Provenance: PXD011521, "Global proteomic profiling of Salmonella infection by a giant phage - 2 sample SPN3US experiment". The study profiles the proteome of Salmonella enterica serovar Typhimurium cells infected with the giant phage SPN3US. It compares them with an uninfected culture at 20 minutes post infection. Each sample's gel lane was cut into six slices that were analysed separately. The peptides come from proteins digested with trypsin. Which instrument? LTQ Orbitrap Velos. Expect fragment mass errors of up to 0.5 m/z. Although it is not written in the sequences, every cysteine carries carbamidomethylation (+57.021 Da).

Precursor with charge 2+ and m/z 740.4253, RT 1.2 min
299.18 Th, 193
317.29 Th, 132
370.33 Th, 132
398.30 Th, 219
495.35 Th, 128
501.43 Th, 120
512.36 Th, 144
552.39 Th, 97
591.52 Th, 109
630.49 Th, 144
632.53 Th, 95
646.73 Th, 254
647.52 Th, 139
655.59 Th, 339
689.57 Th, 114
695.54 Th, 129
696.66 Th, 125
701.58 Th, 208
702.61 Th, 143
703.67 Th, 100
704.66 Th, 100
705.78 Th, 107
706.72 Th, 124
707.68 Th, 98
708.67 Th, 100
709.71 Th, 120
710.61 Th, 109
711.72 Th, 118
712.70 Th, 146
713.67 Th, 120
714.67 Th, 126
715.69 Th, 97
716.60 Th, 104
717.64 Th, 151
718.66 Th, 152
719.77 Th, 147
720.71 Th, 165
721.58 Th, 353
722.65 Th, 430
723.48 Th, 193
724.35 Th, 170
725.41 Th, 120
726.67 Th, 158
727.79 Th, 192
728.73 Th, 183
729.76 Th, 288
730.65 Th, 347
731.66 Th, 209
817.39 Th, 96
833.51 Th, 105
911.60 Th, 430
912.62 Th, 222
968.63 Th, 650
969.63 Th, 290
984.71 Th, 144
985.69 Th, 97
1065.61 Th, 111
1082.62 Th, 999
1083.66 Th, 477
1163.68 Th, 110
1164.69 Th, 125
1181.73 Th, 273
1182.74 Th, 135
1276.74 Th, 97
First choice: AVGAVNGPIAQ(+0.98)AILGK
Certainty: 98%
Could also be: none found
Intensity explained: 49% | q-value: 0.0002 | Order not shown by the fragments: A1-V2, G3-A4, P8-I9, A12-I13, G15-K16
Peak identities: 317.29 y3, 501.43 y5, 630.49 y6, 701.58 y7, 911.60 y9, 968.63 y10, 1082.62 y11, 1181.73 y12, 591.52 y12^2+, 655.59 y14^2+, 299.18 b4, 398.30 b5, 512.36 b6, 1163.68 b13, 1276.74 b14, 1065.61 y11-NH3, 1164.69 y12-NH3, 495.35 b6-NH3, 552.39 b7-NH3, 833.51 b10-NH3, 370.33 a5, 912.62 y9 13C, 969.63 y10 13C, 1083.66 y11 13C, 1182.74 y12 13C